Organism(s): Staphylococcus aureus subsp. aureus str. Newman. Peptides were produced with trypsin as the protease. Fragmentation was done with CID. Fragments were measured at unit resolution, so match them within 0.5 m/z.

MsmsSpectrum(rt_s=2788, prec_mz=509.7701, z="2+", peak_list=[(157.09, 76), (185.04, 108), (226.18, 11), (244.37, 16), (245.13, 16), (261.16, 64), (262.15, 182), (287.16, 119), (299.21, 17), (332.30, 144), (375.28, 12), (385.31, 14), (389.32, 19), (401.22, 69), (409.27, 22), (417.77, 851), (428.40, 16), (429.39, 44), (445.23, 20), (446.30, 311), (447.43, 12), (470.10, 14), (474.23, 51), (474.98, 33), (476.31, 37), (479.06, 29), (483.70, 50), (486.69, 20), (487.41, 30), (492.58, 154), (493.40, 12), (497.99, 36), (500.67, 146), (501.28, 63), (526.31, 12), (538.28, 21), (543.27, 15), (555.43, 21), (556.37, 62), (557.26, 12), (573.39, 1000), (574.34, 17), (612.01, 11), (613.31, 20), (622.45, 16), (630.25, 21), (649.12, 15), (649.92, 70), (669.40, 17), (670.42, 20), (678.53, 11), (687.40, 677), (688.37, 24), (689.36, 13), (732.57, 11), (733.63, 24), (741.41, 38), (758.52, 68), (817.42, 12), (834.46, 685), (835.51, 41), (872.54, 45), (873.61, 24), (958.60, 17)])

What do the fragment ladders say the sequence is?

The precursor ion at m/z 509.7701 carries charge 2+, so its neutral mass is 1017.526 Da.

Start at 19.018 (water plus a proton) and follow the y series from the C-terminus:
y2 261.16: +242.14 = maybe E + L/I, or K/Q + N; order not shown
y3 389.32: +128.16 = K/Q
y4 476.31: +86.99 = S
y5 573.39: +97.08 = P
y6 687.40: +114.01 = N
y7 834.46: +147.06 = F
Remaining mass between the last y ion and MH+: 184.07 = maybe A + L/I, or P + S; order not shown

Beginning at a proton (1.007), read the b ions from the N-terminus:
b2 185.04: +184.03 = maybe A + L/I, or P + S; order not shown
b3 332.30: +147.26 = F
b4 446.30: +114.00 = N
b6 630.25: +183.95 = maybe A + L/I, or P + S; order not shown
b7 758.52: +128.27 = K/Q
b8 872.54: +114.02 = N
Step from the last b ion to MH+ less water: 127.98 = K/Q

From these steps alone: {184.03}FNPS(K/Q)N(K/Q).

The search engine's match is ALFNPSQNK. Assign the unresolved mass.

184.03 = AL (calculated 184.121)
Total: 1017.524 Da calculated, 1017.526 Da from the precursor.

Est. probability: 99%
Fragment matches:
573.39: y5
417.77: y7++
834.46: y7
687.40: y6
446.30: b4
500.67: parent-H2O++
332.30: b3
287.16: y5++
185.04: b2
758.52: b7
261.16: y2
556.37: y5-NH3
474.23: y8++
872.54: b8
429.39: b4-NH3
835.51: y7 isotope
741.41: b7-NH3
476.31: y4
873.61: b8 isotope
688.37: y6 isotope
555.43: y5-H2O
630.25: b6
389.32: y3
574.34: y5 isotope
447.43: b4 isotope
557.26: y5-NH3 isotope